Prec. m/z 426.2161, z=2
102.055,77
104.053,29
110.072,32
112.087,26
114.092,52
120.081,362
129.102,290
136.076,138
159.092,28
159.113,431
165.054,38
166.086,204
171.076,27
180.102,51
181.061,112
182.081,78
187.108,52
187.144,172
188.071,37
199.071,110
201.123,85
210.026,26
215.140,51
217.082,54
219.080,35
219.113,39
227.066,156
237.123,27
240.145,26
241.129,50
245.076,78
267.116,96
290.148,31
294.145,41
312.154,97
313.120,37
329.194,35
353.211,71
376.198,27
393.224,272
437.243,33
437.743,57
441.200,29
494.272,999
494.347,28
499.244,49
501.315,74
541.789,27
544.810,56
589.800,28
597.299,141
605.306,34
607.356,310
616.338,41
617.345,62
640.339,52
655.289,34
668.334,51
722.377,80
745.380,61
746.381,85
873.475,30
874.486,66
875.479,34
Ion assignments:
mz,ion
166.086,y1
237.123,y2
393.224,y3
494.272,y4
607.356,y5
722.377,y6
245.076,b2
219.113,y2-H2O
376.198,y3-NH3
227.066,b2-H2O
441.200,b4-H2O
597.299,b5-H2O
668.334,b6-H2O
102.055,a1
217.082,a2
187.144,internal-IT-CO
215.140,internal-IT
329.194,internal-TRA
112.087,immonium R-NH3
120.081,immonium F
Best candidate: EDITRAF (secure)
Modified residues: none | Formula: C37H58N10O13 | Precursor error: -1.0 ppm | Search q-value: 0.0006 | Observed mass: 850.418 Da | Stretches of unproven order: none
Probably mixed in: SVTLKEDGVRGL [z=3] - b2 187.108, y5 501.315, y6 616.338, y7 745.380, y8 873.475

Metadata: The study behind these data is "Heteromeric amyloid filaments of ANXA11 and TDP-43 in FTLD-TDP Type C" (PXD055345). Source organism: Homo sapiens. Conditions of this sample: material: prefrontal cortex, sarkosyl-insoluble filament extract; clinical group: FTLD-TDP type C; extract: sarkosyl-insoluble, chymotrypsin digest; fraction: 1. Enzyme: chymotrypsin. The measurements used Q Exactive Plus as the mass spectrometer and HCD for fragmentation.